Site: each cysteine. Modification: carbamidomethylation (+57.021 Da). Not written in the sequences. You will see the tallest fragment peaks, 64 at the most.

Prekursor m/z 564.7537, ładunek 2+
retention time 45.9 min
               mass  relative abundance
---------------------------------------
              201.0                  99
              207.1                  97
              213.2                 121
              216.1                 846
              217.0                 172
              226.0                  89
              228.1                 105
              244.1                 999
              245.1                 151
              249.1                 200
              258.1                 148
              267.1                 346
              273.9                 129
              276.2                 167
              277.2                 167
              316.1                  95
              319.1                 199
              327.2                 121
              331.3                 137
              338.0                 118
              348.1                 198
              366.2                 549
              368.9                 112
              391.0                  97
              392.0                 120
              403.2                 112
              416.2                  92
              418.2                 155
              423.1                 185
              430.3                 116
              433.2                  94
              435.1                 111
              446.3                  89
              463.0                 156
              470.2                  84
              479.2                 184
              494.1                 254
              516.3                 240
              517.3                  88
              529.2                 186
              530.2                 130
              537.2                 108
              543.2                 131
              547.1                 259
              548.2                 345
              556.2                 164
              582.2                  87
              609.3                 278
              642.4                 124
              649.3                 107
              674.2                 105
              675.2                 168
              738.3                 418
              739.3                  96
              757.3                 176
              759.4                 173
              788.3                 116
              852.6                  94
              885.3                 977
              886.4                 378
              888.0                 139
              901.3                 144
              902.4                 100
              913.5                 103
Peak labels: [(216.1, "a2"), (226.0, "b2-H2O"), (244.1, "b2"), (258.1, "y2-H2O"), (276.2, "y2"), (391.0, "b3"), (423.1, "y3"), (494.1, "y4"), (609.3, "y5"), (738.3, "y6"), (739.3, "y6 isotope"), (885.3, "y7"), (886.4, "y7 isotope")]
Peptide matches:
- GWFEDAFEK (very strong)
PTMs: none
Chemical formula: C54H69N11O16
Error: +0.4 ppm
Matched intensity: 39%
Cleavages seen: 6 of 8
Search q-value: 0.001
From protein: Putative aliphatic sulfonates-binding protein (ssuA, P40400)
Location: 51-59
Order not shown by the fragments: G1-W2, E8-K9

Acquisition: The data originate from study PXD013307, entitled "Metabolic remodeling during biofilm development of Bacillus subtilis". This sample is of Bacillus subtilis subsp. subtilis NCIB 3610 = ATCC 6051 = DSM 10 origin. enzyme=trypsin. Fragmentation by HCD. The fragment scans are low resolution (about ±0.5 m/z).